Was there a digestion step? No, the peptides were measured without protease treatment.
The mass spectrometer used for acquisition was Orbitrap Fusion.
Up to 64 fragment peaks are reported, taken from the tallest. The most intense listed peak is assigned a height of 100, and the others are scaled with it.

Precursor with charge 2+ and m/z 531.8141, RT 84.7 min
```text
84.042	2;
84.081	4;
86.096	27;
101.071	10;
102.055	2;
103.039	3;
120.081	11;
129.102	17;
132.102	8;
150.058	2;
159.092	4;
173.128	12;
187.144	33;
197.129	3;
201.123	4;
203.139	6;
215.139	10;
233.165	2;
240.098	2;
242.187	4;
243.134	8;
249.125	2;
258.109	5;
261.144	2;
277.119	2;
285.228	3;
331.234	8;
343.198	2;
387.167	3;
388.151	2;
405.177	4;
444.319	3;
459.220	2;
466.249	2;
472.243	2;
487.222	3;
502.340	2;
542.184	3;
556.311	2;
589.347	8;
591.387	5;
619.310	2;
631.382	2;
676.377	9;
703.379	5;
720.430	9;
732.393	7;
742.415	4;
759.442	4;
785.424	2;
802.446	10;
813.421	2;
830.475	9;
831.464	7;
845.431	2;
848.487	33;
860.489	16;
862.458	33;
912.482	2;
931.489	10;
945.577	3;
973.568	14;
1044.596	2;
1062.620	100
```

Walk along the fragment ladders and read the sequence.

The precursor is at m/z 531.8141, its charge is 2+, and its neutral mass is 1061.614 Da.

Take water plus a proton (19.018) as the start and read the y series from the C-terminus:
y2 203.139: +184.121 = perhaps A + L/I (order unknown)
y3 331.234: +128.095 = K
y4 444.319: +113.085 = L/I
y5 591.387: +147.068 = F
y6 720.430: +129.043 = E
y7 848.487: +128.057 = Q
Remainder from the last y ion to MH+: 214.13 = perhaps L/I + T (order unknown)

b series, N-terminal residue first, counted from a proton (1.007):
b2 215.139: +214.132 = perhaps L/I + T (order unknown)
b3 343.198: +128.059 = Q
b4 472.243: +129.045 = E
b5 619.310: +147.067 = F
b6 732.393: +113.083 = L/I
b7 860.489: +128.096 = K
b8 973.568: +113.079 = L/I
From the last b ion to the whole peptide (MH+, less water): 71.04 = A

Combined: (214.132 Da)QEFLKLA. These steps give only the mass of each gap. L stands for leucine or isoleucine, which have the same mass.

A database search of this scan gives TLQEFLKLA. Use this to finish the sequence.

214.132: TL, 214.132 by calculation
Calculated mass 1061.612 Da; observed 1061.614 Da.

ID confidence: secure
Fragment assignments: K-NH3 immonium = 84.081 | L/I immonium = 86.096 | Q immonium = 101.071 | E immonium = 102.055 | F immonium = 120.081 | a2 = 187.144 | b2-H2O = 197.129 | y2 = 203.139 | b2 = 215.139 | y3 = 331.234 | b3 = 343.198 | internal-QEF-H2O = 387.167 | internal-QEF = 405.177 | y4 = 444.319 | b4 = 472.243 | internal-FLKL = 502.340 | y5 = 591.387 | b5 = 619.310 | y6 = 720.430 | b6 = 732.393 | y7-H2O = 830.475 | y7-NH3 = 831.464 | y7 = 848.487 | b7 = 860.489 | a8 = 945.577 | b8 = 973.568 | parent = 1062.620